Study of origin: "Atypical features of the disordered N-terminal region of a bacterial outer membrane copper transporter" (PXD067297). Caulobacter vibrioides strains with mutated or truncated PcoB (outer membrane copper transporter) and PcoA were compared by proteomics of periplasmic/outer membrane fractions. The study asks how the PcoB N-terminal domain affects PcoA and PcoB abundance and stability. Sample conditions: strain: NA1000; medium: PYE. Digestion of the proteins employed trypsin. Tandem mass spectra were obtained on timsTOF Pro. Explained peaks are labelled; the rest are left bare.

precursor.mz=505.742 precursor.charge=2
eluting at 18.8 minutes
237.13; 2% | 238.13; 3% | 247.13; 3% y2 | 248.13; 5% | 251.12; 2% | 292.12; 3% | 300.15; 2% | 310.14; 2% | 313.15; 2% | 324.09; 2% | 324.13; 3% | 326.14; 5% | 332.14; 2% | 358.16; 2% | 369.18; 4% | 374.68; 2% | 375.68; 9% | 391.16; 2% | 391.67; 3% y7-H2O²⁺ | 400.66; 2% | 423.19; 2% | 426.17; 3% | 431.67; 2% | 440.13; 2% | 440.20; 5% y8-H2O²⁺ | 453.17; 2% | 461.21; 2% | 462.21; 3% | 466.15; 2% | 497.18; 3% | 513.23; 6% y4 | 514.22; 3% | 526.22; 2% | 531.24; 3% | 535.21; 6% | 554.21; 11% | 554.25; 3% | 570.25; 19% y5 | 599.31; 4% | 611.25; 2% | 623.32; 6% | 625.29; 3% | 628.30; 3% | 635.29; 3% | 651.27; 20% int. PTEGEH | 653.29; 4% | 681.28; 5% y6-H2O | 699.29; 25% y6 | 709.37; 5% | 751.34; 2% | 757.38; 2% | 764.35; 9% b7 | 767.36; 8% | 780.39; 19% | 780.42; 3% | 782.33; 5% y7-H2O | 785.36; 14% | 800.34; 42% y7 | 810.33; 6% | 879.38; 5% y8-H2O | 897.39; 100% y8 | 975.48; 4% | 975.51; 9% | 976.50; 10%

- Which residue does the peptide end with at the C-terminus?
  Glutamate, i.e. E.

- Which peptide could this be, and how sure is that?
  LPTEGEHVE (confident, 99%)

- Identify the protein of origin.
  Magnesium and cobalt efflux protein corC-like protein (CCNA_00369, A0A0H3C5Q3), residues 396 to 404.

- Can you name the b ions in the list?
  b7.

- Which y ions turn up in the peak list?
  y2, y4, y5, y6, y7 and y8.